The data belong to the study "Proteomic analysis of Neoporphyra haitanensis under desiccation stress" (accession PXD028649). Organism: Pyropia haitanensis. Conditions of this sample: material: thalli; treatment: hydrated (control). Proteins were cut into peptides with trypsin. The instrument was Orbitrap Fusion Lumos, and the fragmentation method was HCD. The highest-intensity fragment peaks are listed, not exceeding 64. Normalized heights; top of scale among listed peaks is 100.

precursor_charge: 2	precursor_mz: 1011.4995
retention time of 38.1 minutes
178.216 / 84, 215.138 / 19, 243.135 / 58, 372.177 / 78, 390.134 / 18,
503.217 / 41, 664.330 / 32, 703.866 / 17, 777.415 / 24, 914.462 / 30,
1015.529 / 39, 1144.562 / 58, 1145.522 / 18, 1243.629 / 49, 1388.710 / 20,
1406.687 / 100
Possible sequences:
1. LEEMIYVETHLNNTSTK (confidence 0.99)
Modified residues: none
Chemical formula: C87H140N22O31S
Monoisotopic mass: 2020.9776 Da
Mass error: +3.4 ppm
Backbone bonds with an ion: 10 of 16
Precursor neutral mass: 2020.984 Da
Fragment assignments: a2 215.14, b2 243.14, b3 372.18, int(EEM) 390.13, b4 503.22, y6 664.33, y7 777.42, y8 914.46, y9 1015.53, y10 1144.56, y11 1243.63, y12 1406.69